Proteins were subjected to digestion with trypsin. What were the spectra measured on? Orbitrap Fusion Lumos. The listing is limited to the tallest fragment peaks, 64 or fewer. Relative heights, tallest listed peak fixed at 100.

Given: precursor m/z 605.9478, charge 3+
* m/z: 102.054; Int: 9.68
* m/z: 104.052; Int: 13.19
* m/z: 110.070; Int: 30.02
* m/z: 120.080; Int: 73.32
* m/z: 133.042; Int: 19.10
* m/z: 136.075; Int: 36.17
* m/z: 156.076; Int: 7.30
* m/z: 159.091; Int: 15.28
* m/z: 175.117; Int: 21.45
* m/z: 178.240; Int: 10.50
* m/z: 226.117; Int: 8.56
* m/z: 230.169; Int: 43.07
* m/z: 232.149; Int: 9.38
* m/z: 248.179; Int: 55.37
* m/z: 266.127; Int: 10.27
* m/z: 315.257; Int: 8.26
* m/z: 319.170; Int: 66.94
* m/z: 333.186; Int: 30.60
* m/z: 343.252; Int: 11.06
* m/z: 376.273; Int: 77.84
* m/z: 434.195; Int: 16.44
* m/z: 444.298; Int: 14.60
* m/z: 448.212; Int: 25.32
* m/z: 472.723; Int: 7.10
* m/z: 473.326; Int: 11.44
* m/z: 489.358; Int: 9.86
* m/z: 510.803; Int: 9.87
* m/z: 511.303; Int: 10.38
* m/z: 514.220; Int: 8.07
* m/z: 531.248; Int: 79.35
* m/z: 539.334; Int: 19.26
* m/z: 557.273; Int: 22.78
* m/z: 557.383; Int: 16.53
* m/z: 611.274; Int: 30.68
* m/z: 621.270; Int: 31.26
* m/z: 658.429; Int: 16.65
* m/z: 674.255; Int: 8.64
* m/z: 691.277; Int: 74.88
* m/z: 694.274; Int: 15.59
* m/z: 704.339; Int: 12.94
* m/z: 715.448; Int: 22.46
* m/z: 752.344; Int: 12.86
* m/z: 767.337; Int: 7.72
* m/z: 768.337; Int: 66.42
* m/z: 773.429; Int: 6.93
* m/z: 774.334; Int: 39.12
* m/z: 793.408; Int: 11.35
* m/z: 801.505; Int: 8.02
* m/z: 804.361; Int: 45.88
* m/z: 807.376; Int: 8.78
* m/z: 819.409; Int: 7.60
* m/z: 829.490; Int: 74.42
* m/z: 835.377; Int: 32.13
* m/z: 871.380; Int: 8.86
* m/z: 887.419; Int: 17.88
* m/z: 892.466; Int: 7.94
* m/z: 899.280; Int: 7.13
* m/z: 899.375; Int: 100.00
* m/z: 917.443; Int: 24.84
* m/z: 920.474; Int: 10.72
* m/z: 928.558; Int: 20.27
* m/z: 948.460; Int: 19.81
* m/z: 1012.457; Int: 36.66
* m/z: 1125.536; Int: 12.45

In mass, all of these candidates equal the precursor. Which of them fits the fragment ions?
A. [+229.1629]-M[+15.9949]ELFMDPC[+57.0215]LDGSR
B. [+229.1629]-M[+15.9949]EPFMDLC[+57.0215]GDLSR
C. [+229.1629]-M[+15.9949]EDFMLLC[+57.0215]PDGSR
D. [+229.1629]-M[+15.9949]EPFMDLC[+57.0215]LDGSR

Final answer: C, [+229.1629]-M[+15.9949]EDFMLLC[+57.0215]PDGSR.

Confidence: 99%
Interpreted peaks: 175.12 is y1, 319.17 is y3, 434.20 is y4, 531.25 is y5, 266.13 is y5++, 691.28 is y6, 804.36 is y7, 917.44 is y8, 621.27 is b3, 768.34 is b4, 899.38 is b5, 1012.46 is b6, 1125.54 is b7, 514.22 is y5-NH3, 674.26 is y6-NH3, 557.27 is b3-CH4SO, 704.34 is b4-CH4SO, 835.38 is b5-CH4SO, 948.46 is b6-CH4SO, 871.38 is a5, 102.05 is Imm-E, 104.05 is Imm-M, 120.08 is Imm-F, 133.04 is Imm-C(cam), 230.17 is tag ion